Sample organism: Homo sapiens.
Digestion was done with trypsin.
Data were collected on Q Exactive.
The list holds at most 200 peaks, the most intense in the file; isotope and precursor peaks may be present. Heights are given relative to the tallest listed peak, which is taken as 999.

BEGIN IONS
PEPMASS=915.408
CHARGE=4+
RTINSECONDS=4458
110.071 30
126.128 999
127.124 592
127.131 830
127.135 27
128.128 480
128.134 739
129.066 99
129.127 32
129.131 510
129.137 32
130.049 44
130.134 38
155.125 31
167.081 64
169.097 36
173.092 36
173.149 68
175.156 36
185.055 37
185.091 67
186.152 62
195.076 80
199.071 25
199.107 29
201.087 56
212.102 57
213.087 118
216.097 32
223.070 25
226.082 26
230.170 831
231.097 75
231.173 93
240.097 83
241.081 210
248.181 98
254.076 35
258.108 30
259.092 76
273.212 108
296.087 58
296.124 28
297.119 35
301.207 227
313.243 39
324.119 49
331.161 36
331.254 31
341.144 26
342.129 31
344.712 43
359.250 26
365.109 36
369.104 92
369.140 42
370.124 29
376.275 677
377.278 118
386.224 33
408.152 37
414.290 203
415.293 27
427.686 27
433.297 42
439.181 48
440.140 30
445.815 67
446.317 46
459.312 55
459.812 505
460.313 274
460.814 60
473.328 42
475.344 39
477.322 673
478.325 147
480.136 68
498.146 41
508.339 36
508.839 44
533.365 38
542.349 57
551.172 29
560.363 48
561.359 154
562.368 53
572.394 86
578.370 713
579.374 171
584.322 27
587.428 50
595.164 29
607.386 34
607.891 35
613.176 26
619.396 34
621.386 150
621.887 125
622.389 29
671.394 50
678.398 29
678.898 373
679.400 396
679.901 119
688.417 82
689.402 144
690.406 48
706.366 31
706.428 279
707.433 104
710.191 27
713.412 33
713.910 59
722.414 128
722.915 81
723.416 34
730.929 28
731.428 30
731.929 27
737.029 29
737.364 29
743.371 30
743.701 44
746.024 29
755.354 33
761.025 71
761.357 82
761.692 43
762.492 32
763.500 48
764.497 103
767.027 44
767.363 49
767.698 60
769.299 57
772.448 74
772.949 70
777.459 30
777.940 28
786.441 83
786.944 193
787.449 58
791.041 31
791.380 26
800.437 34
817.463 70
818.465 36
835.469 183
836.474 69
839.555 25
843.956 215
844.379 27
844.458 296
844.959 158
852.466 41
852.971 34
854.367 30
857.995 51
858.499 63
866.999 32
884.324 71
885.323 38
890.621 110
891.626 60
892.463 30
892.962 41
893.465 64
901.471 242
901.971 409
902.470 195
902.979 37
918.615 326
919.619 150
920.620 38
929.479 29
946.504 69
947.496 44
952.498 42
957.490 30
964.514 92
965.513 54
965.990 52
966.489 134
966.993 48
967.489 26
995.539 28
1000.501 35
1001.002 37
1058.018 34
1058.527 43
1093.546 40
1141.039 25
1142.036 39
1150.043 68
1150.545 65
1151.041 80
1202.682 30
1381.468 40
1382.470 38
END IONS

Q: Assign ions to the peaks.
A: y1 = 376.28; y2 = 477.32; y3 = 578.37; y4 = 706.43; y5 = 835.47; y6 = 964.51; y7 = 1093.55; b1 = 301.21; b2 = 414.29; b3 = 561.36; b4 = 918.62; b4++ = 459.81; b5++ = 508.34; b7++ = 621.39; b8++ = 678.90; b9++ = 722.41; b10++ = 786.44; b11++ = 843.96; b12++ = 901.47; b13++ = 965.99; y1-NH3 = 359.25; y2-H2O = 459.31; y3-H2O = 560.36; y4-H2O = 688.42; y4-NH3 = 689.40; y4-H2O++ = 344.71; y5-H2O = 817.46; y6-H2O = 946.50; b9-H2O++ = 713.41; b12-H2O++ = 892.46; b12-NH3++ = 892.96; b14-H3PO4++ = 1000.50; b15-H3PO4++ = 1058.02; a1 = 273.21; a3 = 533.37; a4 = 890.62; internal AE-CO = 173.09; internal AE = 201.09; internal SQ = 216.10; internal EE-CO = 231.10; internal EQ-H2O = 240.10; internal EE-H2O = 241.08; internal EQ = 258.11; internal EE = 259.09; internal PED-H2O = 324.12; internal QTT = 331.16; internal PED = 342.13; internal PPED = 439.18; intact tag = 230.17; tag reporter = 126.13; tag reporter = 127.12; tag reporter = 127.13; tag reporter = 127.14; tag reporter = 128.13; tag reporter = 128.13; tag reporter = 129.13; tag reporter = 129.13; tag reporter = 129.14; tag reporter = 130.13; intact tag M+1 = 231.17; y1 M+1 = 377.28; b2 M+1 = 415.29; b4++ M+1 = 460.31; b4++ M+2 = 460.81; y2 M+1 = 478.33; b5++ M+1 = 508.84; y3 M+1 = 579.37; b7++ M+1 = 621.89; b7++ M+2 = 622.39; b8++ M+1 = 679.40; b8++ M+2 = 679.90; y4-NH3 M+1 = 690.41; y4 M+1 = 707.43; b9++ M+1 = 722.92; b9++ M+2 = 723.42; y5-H2O M+1 = 818.47; y5 M+1 = 836.47; b11++ M+1 = 844.46; b11++ M+2 = 844.96; a4 M+1 = 891.63; b12-NH3++ M+1 = 893.47; b12++ M+1 = 901.97; b12++ M+2 = 902.47; b12++ M+3 = 902.98; b4 M+1 = 919.62; b4 M+2 = 920.62; y6 M+1 = 965.51; b14-H3PO4++ M+1 = 1001.00; b15-H3PO4++ M+1 = 1058.53

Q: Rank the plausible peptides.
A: [TMT6plex]-ALFK[TMT6plex]PPEDSQDDES[Phospho]DS[Phospho]DAEEEQTTK[TMT6plex]
ID confidence: confident

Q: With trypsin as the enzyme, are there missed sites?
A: No, none.

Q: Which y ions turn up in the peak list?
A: y1, y2, y3, y4, y5, y6 and y7.